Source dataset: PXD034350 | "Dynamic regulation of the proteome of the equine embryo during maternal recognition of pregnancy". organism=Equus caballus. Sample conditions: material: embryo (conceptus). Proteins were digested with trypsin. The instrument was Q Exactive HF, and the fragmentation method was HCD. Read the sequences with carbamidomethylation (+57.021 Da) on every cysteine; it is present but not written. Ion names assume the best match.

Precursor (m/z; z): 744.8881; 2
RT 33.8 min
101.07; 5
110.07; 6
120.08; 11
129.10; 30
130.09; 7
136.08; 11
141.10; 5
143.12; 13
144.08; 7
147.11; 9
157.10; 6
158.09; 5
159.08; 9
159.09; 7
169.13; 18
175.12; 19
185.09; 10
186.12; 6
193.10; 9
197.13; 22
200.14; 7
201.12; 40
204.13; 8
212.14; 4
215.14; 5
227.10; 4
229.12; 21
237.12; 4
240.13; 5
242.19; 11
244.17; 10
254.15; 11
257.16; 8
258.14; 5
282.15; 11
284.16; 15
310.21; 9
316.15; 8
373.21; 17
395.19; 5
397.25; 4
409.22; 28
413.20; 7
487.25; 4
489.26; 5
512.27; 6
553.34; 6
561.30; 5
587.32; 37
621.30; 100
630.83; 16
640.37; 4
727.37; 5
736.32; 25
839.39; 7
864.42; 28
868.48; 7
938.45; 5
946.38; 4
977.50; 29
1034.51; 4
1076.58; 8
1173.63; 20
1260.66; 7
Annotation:
175.12  y1 +R
409.22  y3 +SF
621.30  y5 +PD
736.32  y6 +D
864.42  y7 +K
977.50  y8 +L
489.26  y8 2+
1076.58  y9 +V
1173.63  y10 +P
587.32  y10 2+
1260.66  y11 +S
630.83  y11 2+
229.12  b2 +DI
316.15  b3 +S
413.20  b4 +P
512.27  b5 +V
868.48  b8 +LKD
158.09  y1-NH3
395.19  b4-H2O
201.12  a2
157.10  internal SP-CO
169.13  internal PV-CO
185.09  internal SP
197.13  internal PV
242.19  internal LK
284.16  internal SPV
310.21  internal PVL
397.25  internal ISPV
120.08  F immonium
Peptide matches: {"DISPVLKDPDSFR": 0.99}
Modified residues: none | Formula: C66H105N17O22 | Theoretical neutral mass: 1487.7620 Da | Error: -0.2 ppm | Share of listed intensity explained: 67% | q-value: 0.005 | From protein: Adenine phosphoribosyltransferase (APRT, F6RHD5) | Organism: Equus caballus | Residues whose order the peaks leave open: D1-I2, P9-D10, S11-F12